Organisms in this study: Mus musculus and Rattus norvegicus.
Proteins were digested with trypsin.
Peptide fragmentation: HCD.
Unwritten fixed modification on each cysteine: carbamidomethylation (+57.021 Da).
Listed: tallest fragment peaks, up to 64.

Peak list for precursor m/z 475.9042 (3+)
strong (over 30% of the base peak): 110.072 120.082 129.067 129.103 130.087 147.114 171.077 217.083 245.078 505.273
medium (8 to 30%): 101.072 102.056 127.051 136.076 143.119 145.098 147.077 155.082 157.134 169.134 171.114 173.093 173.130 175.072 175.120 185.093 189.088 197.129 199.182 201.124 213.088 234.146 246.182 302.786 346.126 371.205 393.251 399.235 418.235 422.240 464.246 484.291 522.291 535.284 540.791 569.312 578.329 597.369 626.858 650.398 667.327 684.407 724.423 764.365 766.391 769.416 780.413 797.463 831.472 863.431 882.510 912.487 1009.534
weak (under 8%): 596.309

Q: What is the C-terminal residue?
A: K, that is, lysine.

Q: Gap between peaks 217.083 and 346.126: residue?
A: Spacing 129.043 -> glutamate (E), residue mass 129.043.

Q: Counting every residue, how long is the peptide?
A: A total of 12 residues.

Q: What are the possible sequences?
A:
#1 TDEAPDFKEFVK | 0.99

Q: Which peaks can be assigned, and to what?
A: y1 at 147.114, y2 at 246.182, y3 at 393.251, y3 2+ at 197.129, y4 at 522.291, y6 at 797.463, y6 2+ at 399.235, y7 at 912.487, y8 at 1009.534, y8 2+ at 505.273, y9 2+ at 540.791, b2 at 217.083, b3 at 346.126, y1-H2O at 129.103, y1-NH3 at 130.087, y10-H2O 2+ at 596.309, a2 at 189.088, PDFKEF internal at 764.365, immonium E at 102.056, immonium F at 120.082
Probable co-eluting peptide: SSPPVQFSLLHSK/3 at m/z 476.26, with b2 at 175.072, y2 at 234.146, y3 at 371.205, y4 at 484.291, y6 at 684.407, y7 at 831.472